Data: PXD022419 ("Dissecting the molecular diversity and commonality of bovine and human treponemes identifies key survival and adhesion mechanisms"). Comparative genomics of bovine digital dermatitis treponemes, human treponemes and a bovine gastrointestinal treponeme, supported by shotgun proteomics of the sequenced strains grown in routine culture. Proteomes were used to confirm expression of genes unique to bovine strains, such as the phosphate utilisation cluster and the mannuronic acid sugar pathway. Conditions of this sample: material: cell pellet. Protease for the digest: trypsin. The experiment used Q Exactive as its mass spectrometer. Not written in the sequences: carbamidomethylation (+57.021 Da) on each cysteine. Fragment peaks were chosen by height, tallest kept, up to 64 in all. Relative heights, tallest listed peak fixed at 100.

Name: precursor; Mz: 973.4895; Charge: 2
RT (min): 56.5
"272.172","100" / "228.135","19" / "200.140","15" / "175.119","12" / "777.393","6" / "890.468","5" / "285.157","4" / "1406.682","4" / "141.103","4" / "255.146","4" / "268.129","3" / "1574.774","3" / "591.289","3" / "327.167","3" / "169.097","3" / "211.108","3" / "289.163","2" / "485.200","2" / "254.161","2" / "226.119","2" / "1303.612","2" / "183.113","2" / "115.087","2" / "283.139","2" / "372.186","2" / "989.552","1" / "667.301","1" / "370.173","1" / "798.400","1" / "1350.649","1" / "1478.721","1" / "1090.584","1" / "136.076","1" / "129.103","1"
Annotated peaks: internal-PA-CO at 141.103, internal-PA at 169.097, y1 at 175.119, a2 at 200.140, b2-NH3 at 211.108, internal-PAG at 226.119, b2 at 228.135, y2-H2O at 254.161, y2-NH3 at 255.146, b3-NH3 at 268.129, y2 at 272.172, internal-PAGG at 283.139, b3 at 285.157, y3-NH3 at 370.173, b4 at 372.186, internal-PAGGSD at 485.200, y5 at 591.289, y7 at 777.393, y8 at 890.468, y9 at 989.552, y10 at 1090.584, y14 at 1406.682, y16 at 1574.774
Proposed sequence: NLGSPAGGSDTVISVGFDPR
Certainty: confident, 99%
PTMs: none
Molecular formula: C83H132N24O30
Calculated mass: 1944.9541 Da
Precursor error: +5.3 ppm
Cleavages seen: 11 of 19
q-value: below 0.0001
Protein: RNA-binding protein KhpB N-terminal domain-containing protein (HMPREF9195_00322, A0AA87TH49)
Measured neutral mass: 1944.964 Da
Residues whose order the peaks leave open: N1-L2, P5-A6, G7-D10, S14-V15, G16-D18